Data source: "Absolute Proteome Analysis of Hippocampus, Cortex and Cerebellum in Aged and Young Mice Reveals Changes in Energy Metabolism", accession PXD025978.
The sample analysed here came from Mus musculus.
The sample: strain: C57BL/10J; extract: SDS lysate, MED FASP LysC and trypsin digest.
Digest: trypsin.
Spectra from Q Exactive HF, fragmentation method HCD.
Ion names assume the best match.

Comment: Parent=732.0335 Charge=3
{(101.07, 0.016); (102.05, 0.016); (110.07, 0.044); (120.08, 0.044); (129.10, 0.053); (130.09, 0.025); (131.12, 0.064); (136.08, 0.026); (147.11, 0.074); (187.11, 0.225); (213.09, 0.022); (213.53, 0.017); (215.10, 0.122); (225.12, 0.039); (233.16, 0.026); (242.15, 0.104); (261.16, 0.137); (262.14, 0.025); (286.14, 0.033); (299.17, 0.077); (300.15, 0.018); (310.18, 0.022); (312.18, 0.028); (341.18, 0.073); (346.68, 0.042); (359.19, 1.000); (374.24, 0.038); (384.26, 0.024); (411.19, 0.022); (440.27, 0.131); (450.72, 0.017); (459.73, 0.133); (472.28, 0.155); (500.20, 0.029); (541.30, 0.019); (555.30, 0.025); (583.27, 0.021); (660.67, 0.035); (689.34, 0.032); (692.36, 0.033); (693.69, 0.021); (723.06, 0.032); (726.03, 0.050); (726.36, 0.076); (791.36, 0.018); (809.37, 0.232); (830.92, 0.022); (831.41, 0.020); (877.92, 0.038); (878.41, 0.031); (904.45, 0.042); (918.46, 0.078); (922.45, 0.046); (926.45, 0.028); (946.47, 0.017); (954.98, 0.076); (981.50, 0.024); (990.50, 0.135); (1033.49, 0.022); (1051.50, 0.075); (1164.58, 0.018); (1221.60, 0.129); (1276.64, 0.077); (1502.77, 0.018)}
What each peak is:
147.11  y1+
440.27  y3+
555.30  y4+
692.36  y5+
346.68  y5++
918.46  y7+
459.73  y7++
830.92  y13++
904.45  y14++
954.98  y15++
990.50  y16++
660.67  y16+++
693.69  y17+++
215.10  b2+
286.14  b3+
1276.64  b11+
877.92  b15++
129.10  y1-H2O+
130.09  y1-NH3+
450.72  y7-H2O++
946.47  y15-NH3++
981.50  y16-H2O++
187.11  a2+
726.03  precursor-H2O+++
726.36  precursor-NH3+++
102.05  immonium E
110.07  immonium H
120.08  immonium F
Suggested sequence: DVATFLRWASEPEHDHRK (high, 99%)
Formula: C97H144N30O29
Share of listed intensity explained: 39%
Organism: Mus musculus
Neutral mass: 2193.079 Da
Likely co-fragmented peptide: LQGIEIPEGTDYK (2+), giving b2+ 242.15, b3+ 299.17, y2+ 310.18, b5+ 541.30, y7+ 809.37, y8+ 922.45, y9+ 1051.50, y10+ 1164.58, y11+ 1221.60